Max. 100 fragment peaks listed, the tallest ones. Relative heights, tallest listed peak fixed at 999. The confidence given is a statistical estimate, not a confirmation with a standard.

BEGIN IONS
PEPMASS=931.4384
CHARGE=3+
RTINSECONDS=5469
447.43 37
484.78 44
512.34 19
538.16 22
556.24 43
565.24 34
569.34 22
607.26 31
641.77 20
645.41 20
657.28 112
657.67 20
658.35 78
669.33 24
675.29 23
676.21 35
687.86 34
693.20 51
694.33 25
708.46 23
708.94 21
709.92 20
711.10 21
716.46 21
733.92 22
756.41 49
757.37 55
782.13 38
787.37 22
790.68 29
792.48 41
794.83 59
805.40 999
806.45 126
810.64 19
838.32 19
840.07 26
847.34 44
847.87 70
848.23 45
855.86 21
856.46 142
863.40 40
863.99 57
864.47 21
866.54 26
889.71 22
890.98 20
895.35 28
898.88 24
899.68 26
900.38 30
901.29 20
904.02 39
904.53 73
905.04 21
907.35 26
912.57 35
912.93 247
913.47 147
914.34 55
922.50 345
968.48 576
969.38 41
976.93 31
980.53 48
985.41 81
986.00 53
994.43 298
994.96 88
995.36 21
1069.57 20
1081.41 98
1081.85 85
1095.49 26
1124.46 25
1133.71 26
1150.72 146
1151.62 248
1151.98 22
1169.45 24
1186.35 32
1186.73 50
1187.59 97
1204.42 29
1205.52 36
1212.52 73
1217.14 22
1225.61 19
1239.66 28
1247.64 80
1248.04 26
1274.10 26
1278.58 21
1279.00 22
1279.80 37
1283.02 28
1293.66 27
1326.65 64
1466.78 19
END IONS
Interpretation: QVAPC(cam)PTKDDLAGLNMLYPTC(cam)SNAR
Confidence: 99%
Mods: carbamidomethylation on C5 and carbamidomethylation on C21
Monoisotopic mass: 2791.3092 Da
Mass error: -5.6 ppm
Bond coverage: 10 of 24
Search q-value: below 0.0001
Observed mass: 2791.293 Da
Fragment annotation: 556.24 -> b5; 607.26 -> y5; 733.92 -> b14^2+; 787.37 -> y7-H2O; 805.40 -> y7; 806.45 -> y7 isotope; 856.46 -> b16^2+; 912.93 -> b17^2+; 968.48 -> y8; 969.38 -> y8 isotope; 980.53 -> b9-NH3; 985.41 -> b18-H2O^2+; 994.43 -> b18^2+; 1081.41 -> y9; 1095.49 -> b10-NH3; 1212.52 -> y10; 1217.14 -> b22^2+; 1225.61 -> b11; 1247.64 -> y22^2+; 1326.65 -> y11; 1466.78 -> b14

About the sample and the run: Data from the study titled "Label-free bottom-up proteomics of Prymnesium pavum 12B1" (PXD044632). Taxonomy: Prymnesium parvum. Digestion: trypsin. The mass spectrometer used was Orbitrap Fusion, with CID as the fragmentation method. Low-resolution MS/MS; allow 0.5 m/z on fragment masses.